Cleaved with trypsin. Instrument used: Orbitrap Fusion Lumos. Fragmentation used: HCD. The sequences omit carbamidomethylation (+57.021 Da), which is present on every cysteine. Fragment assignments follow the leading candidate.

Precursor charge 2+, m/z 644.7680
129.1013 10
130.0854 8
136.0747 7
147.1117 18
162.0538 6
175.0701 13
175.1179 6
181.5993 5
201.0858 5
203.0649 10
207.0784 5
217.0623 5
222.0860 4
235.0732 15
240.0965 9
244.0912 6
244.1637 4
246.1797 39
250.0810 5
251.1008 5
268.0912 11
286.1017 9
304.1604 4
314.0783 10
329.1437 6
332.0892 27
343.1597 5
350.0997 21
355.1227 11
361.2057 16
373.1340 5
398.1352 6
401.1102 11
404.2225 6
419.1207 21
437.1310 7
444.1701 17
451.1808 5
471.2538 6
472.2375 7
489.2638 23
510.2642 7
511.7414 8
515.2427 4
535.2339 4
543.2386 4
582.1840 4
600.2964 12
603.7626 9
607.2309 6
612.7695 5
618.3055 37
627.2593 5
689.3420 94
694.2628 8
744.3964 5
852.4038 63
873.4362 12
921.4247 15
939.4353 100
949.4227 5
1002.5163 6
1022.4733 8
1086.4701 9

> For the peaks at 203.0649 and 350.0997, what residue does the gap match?
Observed difference: 147.0348. Matching residue: methionine (M) with oxidation. Residue mass: 147.0354.

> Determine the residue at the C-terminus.
That is lysine (K).

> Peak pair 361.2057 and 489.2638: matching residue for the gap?
The residue matching the gap of 128.0581 is glutamine (Q), residue mass 128.0586.

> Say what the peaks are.
129.10,y1-H2O
130.09,y1-NH3
136.07,imm. Y
147.11,y1
175.07,a2
201.09,internal AE
203.06,b2
207.08,internal SM(ox)-CO
217.06,internal SM(ox)-H2O
235.07,internal SM(ox)
244.09,internal QD
246.18,y2
251.10,internal SY
286.10,b3-CH4SO
329.14,internal AEQ
332.09,b3-H2O
343.16,internal QDV
350.10,b3
361.21,y3
373.13,b4-CH4SO
398.14,internal M(ox)SY
419.12,b4-H2O
437.13,b4
444.17,internal AEQD
451.18,internal SYAE
471.25,y4-H2O
472.24,y4-NH3
489.26,y4
582.18,b5-H2O
600.30,y5-H2O
607.23,b6-CH4SO
612.77,prec-CH4SO^2+
618.31,y5
689.34,y6
852.40,y7
921.42,y8-H2O
939.44,y8
1022.47,y9-CH4SO
1086.47,y9

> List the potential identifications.
DSM(ox)SYAEQDVK - 99%

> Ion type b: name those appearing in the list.
b2, b3 and b4.

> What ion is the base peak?
That's y8 at m/z 939.4353, in other words the last 8 residues (SYAEQDVK), charge 1+.

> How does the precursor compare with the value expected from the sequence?
The theoretical value, m/z 644.7717, yields a relative error of -5.8 ppm.

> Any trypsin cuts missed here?
None were missed.